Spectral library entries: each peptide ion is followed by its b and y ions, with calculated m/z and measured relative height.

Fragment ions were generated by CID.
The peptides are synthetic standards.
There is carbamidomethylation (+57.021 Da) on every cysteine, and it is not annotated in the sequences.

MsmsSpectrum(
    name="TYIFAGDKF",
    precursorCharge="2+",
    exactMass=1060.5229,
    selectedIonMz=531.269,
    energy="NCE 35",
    productMz=[166.0863, 265.1183, 294.1812, 378.2024, 399.2133, 409.2082, 448.7292, 466.2296, 480.7449, 525.2708, 537.2667, 596.3079, 653.3293, 684.3351, 768.3563, 797.4192, 896.4512],
    height=[120, 609, 60, 280, 50, 20, 90, 250, 20, 10, 80, 140, 20, 649, 110, 999, 470],
    label=["y1", "b2", "y2", "b3", "y7++", "y3", "b8++", "y4", "y8++", "b4", "y5", "b5", "b6", "y6", "b7", "y7", "b8"]
)

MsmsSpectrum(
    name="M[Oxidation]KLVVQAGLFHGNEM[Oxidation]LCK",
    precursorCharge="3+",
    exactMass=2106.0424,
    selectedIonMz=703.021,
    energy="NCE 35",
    productMz=[244.6487, 276.1376, 284.1351, 294.1829, 307.1435, 358.2122, 389.2217, 420.2275, 422.2415, 434.1886, 478.7835, 488.2901, 502.7180, 552.3177, 567.2629, 576.2523, 587.3585, 620.8472, 632.7943, 661.3050, 696.3055, 715.4171, 760.8528, 770.9007, 786.4542, 810.3484, 843.4757, 844.4184, 859.9213, 867.3699, 900.9604, 916.4633, 956.5598, 980.9757, 1004.4288, 1103.6282, 1151.4972, 1321.6028],
    height=[20, 130, 10, 10, 70, 20, 160, 30, 40, 10, 10, 110, 120, 10, 60, 50, 60, 150, 50, 130, 90, 30, 110, 40, 20, 589, 50, 120, 939, 230, 80, 999, 50, 80, 130, 50, 50, 20],
    label=["b4++", "b2", "y4++", "b5++", "y2", "b6++", "b3", "y3", "b8++", "y7++", "b9++", "b4", "y8++", "b10++", "y4", "y9++", "b5", "b11++", "y10++", "y11++", "y5", "b6", "y13++", "b14++", "b7", "y6", "b8", "b15++", "y15++", "y7", "b16++", "y16++", "b9", "b17++", "y8", "b10", "y9", "y11"]
)

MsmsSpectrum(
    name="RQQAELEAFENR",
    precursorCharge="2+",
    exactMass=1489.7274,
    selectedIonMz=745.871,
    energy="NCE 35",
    productMz=[285.1670, 289.1619, 413.2256, 484.2627, 565.2729, 613.3052, 636.3100, 658.8151, 726.3893, 765.3526, 855.4319, 878.4366, 926.4690, 1007.4792, 1073.5375, 1078.5164, 1202.5801, 1206.5750, 1316.6229, 1334.6335],
    height=[20, 420, 40, 60, 60, 300, 639, 40, 120, 60, 759, 320, 280, 40, 220, 80, 999, 100, 240, 280],
    label=["b2", "y2", "b3", "b4", "y4", "b5", "y5", "b11++", "b6", "y6", "b7", "y7", "b8", "y8", "b9", "y9", "b10", "y10", "b11", "y11"]
)